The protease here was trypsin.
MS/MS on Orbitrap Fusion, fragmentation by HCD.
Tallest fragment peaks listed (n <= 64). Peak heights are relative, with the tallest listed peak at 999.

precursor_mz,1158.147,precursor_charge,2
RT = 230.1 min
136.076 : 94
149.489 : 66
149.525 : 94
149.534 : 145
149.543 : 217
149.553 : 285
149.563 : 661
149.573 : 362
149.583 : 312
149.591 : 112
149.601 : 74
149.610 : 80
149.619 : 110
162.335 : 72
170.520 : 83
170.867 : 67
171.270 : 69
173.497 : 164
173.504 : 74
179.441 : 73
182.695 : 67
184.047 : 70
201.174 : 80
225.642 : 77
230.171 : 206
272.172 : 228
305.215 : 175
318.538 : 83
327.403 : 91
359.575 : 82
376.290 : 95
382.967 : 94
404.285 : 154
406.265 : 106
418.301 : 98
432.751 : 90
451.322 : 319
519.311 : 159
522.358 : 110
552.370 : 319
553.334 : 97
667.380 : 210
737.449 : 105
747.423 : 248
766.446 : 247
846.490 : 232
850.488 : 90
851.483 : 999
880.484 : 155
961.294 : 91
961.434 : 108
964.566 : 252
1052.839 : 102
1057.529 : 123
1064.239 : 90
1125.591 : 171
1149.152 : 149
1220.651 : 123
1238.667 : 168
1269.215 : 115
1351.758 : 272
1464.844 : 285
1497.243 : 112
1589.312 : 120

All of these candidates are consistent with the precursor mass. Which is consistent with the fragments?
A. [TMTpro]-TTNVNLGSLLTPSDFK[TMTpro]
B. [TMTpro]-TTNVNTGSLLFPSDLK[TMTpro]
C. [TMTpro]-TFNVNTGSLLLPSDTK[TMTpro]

Candidate C.

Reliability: strong, 90%
Assigned peaks: 451.32 (y1) | 552.37 (y2) | 851.48 (y5) | 964.57 (y6) | 406.27 (b1) | 553.33 (b2) | 667.38 (b3) | 766.45 (b4) | 880.48 (b5) | 1125.59 (b8) | 1238.67 (b9) | 1351.76 (b10) | 1464.84 (b11) | 1149.15 (precursor-H2O(2+)) | 305.22 (cleaved tag)